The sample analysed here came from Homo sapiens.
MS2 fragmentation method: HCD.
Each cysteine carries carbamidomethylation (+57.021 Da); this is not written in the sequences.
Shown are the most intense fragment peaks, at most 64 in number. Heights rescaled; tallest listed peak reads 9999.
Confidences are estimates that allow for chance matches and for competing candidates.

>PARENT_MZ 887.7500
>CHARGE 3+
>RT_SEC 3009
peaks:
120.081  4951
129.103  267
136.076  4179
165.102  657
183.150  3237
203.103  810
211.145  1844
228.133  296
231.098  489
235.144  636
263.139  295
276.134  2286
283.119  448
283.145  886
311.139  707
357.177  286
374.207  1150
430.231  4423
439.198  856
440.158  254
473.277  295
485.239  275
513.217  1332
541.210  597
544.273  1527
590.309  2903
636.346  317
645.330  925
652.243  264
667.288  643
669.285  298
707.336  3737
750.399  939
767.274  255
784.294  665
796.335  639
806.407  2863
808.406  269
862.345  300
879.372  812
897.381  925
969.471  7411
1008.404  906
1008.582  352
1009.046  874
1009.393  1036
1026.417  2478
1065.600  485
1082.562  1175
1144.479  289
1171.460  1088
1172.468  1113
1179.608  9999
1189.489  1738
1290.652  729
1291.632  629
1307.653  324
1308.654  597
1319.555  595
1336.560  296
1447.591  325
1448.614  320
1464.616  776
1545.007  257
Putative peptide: (+42.01)-ENCIENLEYFQPIYVYNPGEK [very likely]
Modified residues: acetylation on the N-terminus
Theoretical neutral mass: 2660.2105 Da
Precursor error: +6.6 ppm
Intensity explained: 78%
Taxon: Homo sapiens
Order not fixed by the main ion series: E1-Q11, P18-K21
Marked peaks:
120.08,imm F
129.10,y1-H2O
136.08,imm Y
183.15,int(PI-CO)
211.15,int(PI)
228.13,int(NL)
235.14,int(YV-CO)
263.14,int(YV)
276.13,int(FQ)
283.15,int(YF-CO)
311.14,int(YF)
357.18,int(IEN)
374.21,int(PIY)
430.23,y4
439.20,int(YFQ)
473.28,int(PIYV)
485.24,y8(2+)
541.21,b4-H2O
544.27,y5
590.31,y10(2+)
636.35,int(PIYVY)
645.33,y11-H2O(2+)
707.34,y6
784.29,b6-H2O
806.41,y7
897.38,b7-H2O
969.47,y8
1026.42,b8-H2O
1082.56,y9
1179.61,y10
1189.49,b9-H2O
1336.56,b10-H2O
1464.62,b11-H2O